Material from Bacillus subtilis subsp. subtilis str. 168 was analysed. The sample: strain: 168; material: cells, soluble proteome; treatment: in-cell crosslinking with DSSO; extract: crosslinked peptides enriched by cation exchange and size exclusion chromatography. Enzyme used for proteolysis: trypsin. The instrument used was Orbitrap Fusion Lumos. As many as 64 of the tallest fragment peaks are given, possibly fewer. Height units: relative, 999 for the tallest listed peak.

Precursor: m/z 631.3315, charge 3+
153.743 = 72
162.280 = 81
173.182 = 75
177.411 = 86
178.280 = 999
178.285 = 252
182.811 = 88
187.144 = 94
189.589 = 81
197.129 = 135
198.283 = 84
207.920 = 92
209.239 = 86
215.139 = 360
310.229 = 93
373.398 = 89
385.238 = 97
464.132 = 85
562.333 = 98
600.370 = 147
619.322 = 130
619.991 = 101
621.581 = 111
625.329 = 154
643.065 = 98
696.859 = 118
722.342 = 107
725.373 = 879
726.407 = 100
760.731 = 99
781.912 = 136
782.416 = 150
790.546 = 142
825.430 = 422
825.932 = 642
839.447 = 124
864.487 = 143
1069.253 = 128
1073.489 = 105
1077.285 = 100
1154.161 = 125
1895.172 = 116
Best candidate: EISLGYEHVYTPVLGSK (confidence 0.90)
Modifications: none; Molecular formula: C87H134N20O27; Precursor mass error: -0.0 ppm; Explained intensity: 42%; Cleavages seen: 6 of 16; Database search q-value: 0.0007; Organism: Bacillus subtilis; Observed mass: 1890.973 Da
Annotation:
215.139: a2
600.370: y6
625.329: p-H2O 3+
696.859: y12 2+
725.373: y13 2+
781.912: y14 2+
782.416: y14 2+ 13C
825.430: y15 2+
825.932: y15 2+ 13C
864.487: y8